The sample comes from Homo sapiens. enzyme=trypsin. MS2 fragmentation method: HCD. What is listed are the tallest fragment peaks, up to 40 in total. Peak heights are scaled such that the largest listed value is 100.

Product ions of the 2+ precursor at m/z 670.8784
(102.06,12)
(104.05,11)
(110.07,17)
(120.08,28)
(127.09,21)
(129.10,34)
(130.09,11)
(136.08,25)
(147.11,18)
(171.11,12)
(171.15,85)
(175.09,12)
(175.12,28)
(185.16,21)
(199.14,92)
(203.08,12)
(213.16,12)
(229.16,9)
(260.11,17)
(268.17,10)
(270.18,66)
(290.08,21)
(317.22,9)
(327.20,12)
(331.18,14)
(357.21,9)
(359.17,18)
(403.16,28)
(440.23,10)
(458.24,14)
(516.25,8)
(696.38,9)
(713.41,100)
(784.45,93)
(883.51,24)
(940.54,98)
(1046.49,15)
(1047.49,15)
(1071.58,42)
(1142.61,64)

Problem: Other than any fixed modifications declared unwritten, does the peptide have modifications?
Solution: No modifications to list.

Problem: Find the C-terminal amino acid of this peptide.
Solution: R = arginine.

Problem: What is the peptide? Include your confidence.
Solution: VVAMGVAPWGVVR (prob. 99%)

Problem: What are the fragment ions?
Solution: 713.41 is y6; 940.54 is y9; 784.45 is y7; 199.14 is b2; 171.15 is a2; 270.18 is b3; 1142.61 is y11; 1071.58 is y10; 175.12 is y1; 883.51 is y8; 359.17 is int VAMG; 260.11 is int AMG; 458.24 is b5; 175.09 is int AM-CO; 171.11 is int VA; 203.08 is int AM; 104.05 is imm M; 440.23 is b5-H2O; 268.17 is int VAP; 357.21 is y6 2+; 696.38 is y6-NH3

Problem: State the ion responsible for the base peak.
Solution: The annotation at m/z 713.41 is y6, which stands for the last 6 residues (PWGVVR), charge 1+.

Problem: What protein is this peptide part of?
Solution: Transient receptor potential cation channel subfamily M member 4 (TRPM4, Q8TD43), residues 183 to 195.

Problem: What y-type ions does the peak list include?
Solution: y1, y6, y7, y8, y9, y10 and y11.